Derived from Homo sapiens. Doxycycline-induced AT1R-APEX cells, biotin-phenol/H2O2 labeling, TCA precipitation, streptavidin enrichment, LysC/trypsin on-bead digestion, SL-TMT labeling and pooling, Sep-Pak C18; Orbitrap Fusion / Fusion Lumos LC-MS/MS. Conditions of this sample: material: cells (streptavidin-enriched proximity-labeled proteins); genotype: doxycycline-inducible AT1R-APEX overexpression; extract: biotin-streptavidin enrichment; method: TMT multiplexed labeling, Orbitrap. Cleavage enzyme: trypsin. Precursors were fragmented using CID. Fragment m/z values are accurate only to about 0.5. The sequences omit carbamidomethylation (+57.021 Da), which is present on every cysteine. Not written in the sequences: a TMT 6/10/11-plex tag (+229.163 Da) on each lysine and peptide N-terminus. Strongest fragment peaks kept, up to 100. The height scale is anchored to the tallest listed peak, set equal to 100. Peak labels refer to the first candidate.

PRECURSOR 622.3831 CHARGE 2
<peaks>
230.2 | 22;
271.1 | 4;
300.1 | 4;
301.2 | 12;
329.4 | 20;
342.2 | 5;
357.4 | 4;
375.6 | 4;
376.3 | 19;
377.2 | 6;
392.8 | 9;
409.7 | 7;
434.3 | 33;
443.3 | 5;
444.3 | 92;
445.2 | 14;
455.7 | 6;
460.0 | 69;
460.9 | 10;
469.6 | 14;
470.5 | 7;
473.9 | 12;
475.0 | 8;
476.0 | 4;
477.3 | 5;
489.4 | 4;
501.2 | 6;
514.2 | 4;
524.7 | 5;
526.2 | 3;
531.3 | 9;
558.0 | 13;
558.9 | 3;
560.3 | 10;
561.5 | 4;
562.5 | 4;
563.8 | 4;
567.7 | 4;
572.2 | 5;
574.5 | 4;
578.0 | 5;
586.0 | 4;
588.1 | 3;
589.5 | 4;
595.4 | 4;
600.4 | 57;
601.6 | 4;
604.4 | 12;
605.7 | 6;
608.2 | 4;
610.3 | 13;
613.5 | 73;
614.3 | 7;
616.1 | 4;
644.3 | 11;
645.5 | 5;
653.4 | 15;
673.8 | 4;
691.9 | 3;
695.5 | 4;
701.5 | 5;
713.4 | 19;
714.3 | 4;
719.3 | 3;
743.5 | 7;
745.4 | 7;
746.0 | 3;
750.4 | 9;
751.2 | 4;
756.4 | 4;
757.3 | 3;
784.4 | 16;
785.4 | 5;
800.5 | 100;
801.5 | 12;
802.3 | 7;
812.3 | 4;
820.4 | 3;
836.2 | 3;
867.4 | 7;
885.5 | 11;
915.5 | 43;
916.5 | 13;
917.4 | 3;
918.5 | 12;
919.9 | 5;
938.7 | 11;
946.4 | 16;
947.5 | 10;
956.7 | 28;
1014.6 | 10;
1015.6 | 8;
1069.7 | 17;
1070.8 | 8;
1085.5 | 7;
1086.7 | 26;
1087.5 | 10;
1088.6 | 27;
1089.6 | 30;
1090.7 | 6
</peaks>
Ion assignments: 460.0 -> y4; 531.3 -> y5; 644.3 -> y6; 743.5 -> y7; 800.5 -> y8; 915.5 -> y9; 329.4 -> b1; 444.3 -> b2; 501.2 -> b3; 600.4 -> b4; 713.4 -> b5; 784.4 -> b6; 885.5 -> b7; 956.7 -> b8; 1069.7 -> b9; 342.2 -> y3-NH3; 443.3 -> y4-NH3; 695.5 -> b5-H2O; 938.7 -> b8-H2O; 301.2 -> a1; 613.5 -> precursor-H2O 2+; 445.2 -> b2 isotope; 460.9 -> y4 isotope; 645.5 -> y6 isotope; 714.3 -> b5 isotope; 785.4 -> b6 isotope; 801.5 -> y8 isotope; 916.5 -> y9 isotope; 1070.8 -> b9 isotope
Peptide: VDGVIATAIR (99%)
Modified residues: only the fixed ones | Formula: C52[13C]4H99N14[15N]O16 | Theoretical neutral mass: 1242.7499 Da | Bonds covered: 9 of 9 | Protein: RNA polymerase II-associated protein 1 (RPAP1, Q9BWH6) | Residues: 455-464 | Species: Homo sapiens | Measured neutral mass: 1242.752 Da | Order not shown by the fragments: none